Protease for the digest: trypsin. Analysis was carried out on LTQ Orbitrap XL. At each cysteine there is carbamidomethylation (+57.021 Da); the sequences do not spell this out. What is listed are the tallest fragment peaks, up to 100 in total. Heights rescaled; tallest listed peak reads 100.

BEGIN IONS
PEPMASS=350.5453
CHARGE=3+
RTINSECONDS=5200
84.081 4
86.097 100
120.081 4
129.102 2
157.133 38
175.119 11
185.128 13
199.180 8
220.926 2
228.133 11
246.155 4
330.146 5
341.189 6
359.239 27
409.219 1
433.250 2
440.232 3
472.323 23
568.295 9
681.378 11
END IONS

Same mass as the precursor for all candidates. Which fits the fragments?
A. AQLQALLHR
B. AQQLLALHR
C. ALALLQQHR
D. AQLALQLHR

The answer is C, ALALLQQHR. Tally of matched b and y ions: 1 for A, 1 for B, 7 for C and 1 for D.

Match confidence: very high, 99%
Annotated peaks:
86.10	imm. L/I
157.13	a2
185.13	b2
175.12	y1
681.38	y5
568.30	y4
341.19	y5^2
440.23	y3
433.25	y7^2